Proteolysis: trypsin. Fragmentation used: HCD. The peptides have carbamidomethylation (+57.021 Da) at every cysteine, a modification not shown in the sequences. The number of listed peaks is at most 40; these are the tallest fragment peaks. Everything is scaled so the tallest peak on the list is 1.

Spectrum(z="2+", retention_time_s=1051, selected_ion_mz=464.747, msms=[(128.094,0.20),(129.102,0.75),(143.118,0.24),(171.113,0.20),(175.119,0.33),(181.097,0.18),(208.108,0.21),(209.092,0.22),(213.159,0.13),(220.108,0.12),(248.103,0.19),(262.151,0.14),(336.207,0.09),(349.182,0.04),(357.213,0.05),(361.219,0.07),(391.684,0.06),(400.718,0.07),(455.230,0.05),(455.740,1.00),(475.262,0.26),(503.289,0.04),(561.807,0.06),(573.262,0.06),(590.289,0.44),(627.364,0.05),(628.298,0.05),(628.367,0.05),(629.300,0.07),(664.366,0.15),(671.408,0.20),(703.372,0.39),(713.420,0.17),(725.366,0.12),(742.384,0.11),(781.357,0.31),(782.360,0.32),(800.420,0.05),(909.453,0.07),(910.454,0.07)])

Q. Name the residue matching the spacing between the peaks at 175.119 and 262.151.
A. Taking the difference yields 87.032, in agreement with serine (S), residue mass 87.032.

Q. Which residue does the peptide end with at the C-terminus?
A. Arginine, i.e. R.

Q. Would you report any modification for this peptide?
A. No modifications to list.

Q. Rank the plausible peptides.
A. QPIDNVSR
Confidence: firm
Other contenders: none found

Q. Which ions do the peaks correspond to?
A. 175.119 is y1 | 208.108 is b2-H2O | 209.092 is b2-NH3 | 262.151 is y2 | 361.219 is y3 | 400.718 is y7++ | 455.740 is parent-H2O++ | 475.262 is y4 | 573.262 is y5-NH3 | 590.289 is y5 | 703.372 is y6 | 800.420 is y7